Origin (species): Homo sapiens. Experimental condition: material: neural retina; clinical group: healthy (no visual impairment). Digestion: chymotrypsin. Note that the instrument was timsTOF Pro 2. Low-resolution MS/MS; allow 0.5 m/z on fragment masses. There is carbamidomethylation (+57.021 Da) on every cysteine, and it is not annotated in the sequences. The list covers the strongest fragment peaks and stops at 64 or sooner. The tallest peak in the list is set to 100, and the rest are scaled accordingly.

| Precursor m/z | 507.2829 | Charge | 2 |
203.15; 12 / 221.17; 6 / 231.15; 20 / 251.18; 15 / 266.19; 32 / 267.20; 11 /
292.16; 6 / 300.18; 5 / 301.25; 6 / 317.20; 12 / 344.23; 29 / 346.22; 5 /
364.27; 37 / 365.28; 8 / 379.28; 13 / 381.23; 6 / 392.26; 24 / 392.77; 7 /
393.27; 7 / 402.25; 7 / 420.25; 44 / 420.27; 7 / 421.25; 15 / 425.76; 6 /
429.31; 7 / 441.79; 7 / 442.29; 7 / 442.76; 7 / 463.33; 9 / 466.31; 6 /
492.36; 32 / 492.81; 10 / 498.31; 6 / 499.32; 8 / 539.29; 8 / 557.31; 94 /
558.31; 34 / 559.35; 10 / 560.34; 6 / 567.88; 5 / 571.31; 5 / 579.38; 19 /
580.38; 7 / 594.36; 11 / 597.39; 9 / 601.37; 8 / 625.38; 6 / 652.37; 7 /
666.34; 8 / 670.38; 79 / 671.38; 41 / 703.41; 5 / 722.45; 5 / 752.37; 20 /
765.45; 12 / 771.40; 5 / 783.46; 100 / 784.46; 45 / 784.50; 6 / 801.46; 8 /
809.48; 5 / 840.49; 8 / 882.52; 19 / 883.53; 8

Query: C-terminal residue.
Tryptophan (W)

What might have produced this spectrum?
MVIIHKSW (high)

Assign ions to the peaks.
a2 at 203.15; b2 at 231.15; y2 at 292.16; b3 at 344.23; y6 2+ at 392.26; y3-H2O at 402.25; y3 at 420.25; a4 at 429.31; y7 2+ at 441.79; p-H2O 2+ at 498.31; y4-H2O at 539.29; y4 at 557.31; y4 iso1 at 558.31; b5 at 594.36; y5-H2O at 652.37; y5 at 670.38; y5 iso1 at 671.38; b6 at 722.45; y6-H2O at 765.45; y6 at 783.46; y6 iso1 at 784.46; b7 at 809.48; y7 at 882.52; y7 iso1 at 883.53

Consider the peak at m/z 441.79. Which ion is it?
m/z: 441.79 | Ion: y7 2+ | Description: the last 7 residues (VIIHKSW), charge 2+

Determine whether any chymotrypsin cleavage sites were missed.
No site was missed.

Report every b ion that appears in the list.
b2, b3, b5, b6 and b7.